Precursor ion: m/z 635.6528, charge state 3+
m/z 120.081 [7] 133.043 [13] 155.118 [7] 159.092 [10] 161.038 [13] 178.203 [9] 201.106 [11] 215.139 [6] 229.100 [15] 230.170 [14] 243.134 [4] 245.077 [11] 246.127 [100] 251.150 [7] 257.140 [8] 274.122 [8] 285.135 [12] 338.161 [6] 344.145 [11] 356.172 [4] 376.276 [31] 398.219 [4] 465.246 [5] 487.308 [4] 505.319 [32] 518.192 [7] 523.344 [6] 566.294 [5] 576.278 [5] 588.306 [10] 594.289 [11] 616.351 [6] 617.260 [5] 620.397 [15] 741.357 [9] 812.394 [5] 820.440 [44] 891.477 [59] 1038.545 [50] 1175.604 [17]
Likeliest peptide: C[+57.0215]IEDVIHFAWEEK[+229.1629], secure
Theoretical neutral mass: 1903.9341 Da
Explained intensity: 81%
Bond coverage: 9 of 12
Species: Mus musculus
Order not shown by the fragments: C1-I2, E3-D4, W10-E11
Fragment ions: [(376.276, "y1"), (505.319, "y2"), (820.440, "y4"), (891.477, "y5"), (1038.545, "y6"), (1175.604, "y7"), (588.306, "y7 2+"), (274.122, "b2"), (518.192, "b4"), (617.260, "b5"), (487.308, "y2-H2O"), (616.351, "y3-H2O"), (133.043, "a1"), (246.127, "a2"), (215.139, "internal-IE-CO"), (243.134, "internal-IE"), (245.077, "internal-ED"), (251.150, "internal-IH"), (257.140, "internal-HF-CO"), (285.135, "internal-HF"), (344.145, "internal-EDV"), (356.172, "internal-HFA"), (398.219, "internal-IHF"), (465.246, "internal-DVIH"), (120.081, "immonium F"), (159.092, "immonium W"), (230.170, "whole tag")]

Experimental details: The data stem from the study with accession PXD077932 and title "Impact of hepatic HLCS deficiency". Source species: Mus musculus. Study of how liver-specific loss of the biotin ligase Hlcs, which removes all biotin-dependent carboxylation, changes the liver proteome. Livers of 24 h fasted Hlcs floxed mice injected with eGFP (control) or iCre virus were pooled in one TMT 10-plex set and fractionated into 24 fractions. Sample conditions: run type: fraction series; material: liver; genotype: Hlcs floxed; time: 24 h fasted; tmt mix: eGFP-injected control and iCre-injected Hlcs liver knockout; fraction: 15. The sample was digested using trypsin. The measurements used Orbitrap Fusion Lumos as the mass spectrometer and HCD for fragmentation.